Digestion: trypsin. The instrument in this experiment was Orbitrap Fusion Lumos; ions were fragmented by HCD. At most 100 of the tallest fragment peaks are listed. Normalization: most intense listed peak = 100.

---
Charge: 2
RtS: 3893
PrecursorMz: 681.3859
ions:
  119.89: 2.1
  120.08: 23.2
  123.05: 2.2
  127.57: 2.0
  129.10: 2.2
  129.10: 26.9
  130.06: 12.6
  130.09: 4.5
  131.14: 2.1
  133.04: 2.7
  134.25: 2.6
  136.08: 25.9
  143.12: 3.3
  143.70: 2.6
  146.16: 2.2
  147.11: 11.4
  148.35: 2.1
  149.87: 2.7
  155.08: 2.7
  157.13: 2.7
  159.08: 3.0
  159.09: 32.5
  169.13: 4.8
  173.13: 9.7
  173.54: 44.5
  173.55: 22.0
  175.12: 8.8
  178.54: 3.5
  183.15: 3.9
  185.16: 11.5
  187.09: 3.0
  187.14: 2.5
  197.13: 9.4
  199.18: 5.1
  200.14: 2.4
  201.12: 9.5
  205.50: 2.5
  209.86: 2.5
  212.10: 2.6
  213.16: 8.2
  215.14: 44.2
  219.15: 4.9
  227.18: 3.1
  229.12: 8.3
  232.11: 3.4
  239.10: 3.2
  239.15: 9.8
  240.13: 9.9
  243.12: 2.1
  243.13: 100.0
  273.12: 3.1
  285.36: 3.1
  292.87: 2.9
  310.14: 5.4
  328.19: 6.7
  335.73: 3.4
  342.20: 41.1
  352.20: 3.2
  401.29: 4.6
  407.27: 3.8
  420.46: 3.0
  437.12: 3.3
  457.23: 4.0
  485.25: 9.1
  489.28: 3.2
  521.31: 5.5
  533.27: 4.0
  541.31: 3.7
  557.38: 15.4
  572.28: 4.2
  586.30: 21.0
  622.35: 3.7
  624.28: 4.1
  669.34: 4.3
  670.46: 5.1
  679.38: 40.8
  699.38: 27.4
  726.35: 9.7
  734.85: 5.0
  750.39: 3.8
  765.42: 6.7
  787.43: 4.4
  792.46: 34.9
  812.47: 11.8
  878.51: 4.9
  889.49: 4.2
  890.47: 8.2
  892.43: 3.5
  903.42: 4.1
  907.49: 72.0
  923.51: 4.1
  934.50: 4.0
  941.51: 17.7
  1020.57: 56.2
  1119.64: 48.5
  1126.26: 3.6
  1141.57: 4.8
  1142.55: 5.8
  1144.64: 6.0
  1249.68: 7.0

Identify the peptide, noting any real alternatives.
LEVLDLGTNFIK
Match confidence: very high, 99%
Other contenders: none found

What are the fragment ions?
147.11 (y1), 407.27 (y3), 521.31 (y4), 622.35 (y5), 679.38 (y6), 792.46 (y7), 907.49 (y8), 1020.57 (y9), 1119.64 (y10), 243.13 (b2), 342.20 (b3), 129.10 (y1-H2O), 130.09 (y1-NH3), 215.14 (a2), 159.08 (GT internal), 185.16 (VL-CO internal), 201.12 (EV-CO internal), 213.16 (VL internal), 229.12 (EV internal), 273.12 (GTN internal), 328.19 (VLD internal), 457.23 (EVLD internal), 120.08 (imm F)
Probable second peptide in the scan: QKPNLGKYDDPPDWQEILTYFR/4 at m/z 681.59, with 175.12 (y1), 485.25 (y3), 586.30 (y4), 699.38 (y5), 812.47 (y6), 941.51 (y7)